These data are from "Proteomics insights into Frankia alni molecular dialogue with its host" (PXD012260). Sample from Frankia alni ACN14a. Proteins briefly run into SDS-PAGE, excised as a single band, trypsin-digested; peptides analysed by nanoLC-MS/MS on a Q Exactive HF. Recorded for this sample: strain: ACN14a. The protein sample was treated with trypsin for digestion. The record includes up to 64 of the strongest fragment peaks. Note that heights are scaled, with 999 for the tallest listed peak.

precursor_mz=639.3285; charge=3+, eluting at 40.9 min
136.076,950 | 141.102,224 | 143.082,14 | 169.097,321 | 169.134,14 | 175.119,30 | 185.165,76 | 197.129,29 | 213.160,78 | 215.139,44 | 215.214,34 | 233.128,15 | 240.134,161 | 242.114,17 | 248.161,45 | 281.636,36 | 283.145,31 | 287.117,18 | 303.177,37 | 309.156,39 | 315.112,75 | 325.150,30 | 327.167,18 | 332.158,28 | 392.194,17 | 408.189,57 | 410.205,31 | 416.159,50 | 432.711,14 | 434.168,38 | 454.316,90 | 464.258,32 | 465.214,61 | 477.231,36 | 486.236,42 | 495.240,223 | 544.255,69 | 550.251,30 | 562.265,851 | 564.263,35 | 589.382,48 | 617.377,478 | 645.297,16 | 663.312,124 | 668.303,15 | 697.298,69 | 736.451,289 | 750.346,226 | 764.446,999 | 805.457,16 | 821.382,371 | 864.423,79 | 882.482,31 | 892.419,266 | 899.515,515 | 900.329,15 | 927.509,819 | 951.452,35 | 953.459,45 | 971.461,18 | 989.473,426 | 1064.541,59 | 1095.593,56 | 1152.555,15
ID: RVVVYFYPAASTPGC(+57.02)TK
Match confidence: confident, 99%
Molecular formula: C88H134N22O24S | Precursor error: -1.3 ppm | Intensity explained: 88% | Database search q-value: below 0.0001
Ion assignments: 136.076 -> immonium Y, 141.102 -> internal-PA-CO, 143.082 -> internal-AA, 169.097 -> internal-PA, 240.134 -> internal-PAA, 248.161 -> y2, 281.636 -> y5²⁺, 315.112 -> internal-PGC(+57.02), 327.167 -> internal-PAAS, 332.158 -> y6²⁺, 408.189 -> y3, 410.205 -> internal-VYF, 416.159 -> internal-TPGC(+57.02), 454.316 -> b4, 464.258 -> b7²⁺, 465.214 -> y4, 486.236 -> y10-H2O²⁺, 495.240 -> y10²⁺, 544.255 -> y5-H2O, 562.265 -> y5, 589.382 -> a5, 617.377 -> b5, 645.297 -> y6-H2O, 663.312 -> y6, 736.451 -> a6, 750.346 -> y7, 764.446 -> b6, 821.382 -> y8, 892.419 -> y9, 899.515 -> a7, 927.509 -> b7, 971.461 -> y10-H2O, 989.473 -> y10, 1095.593 -> b9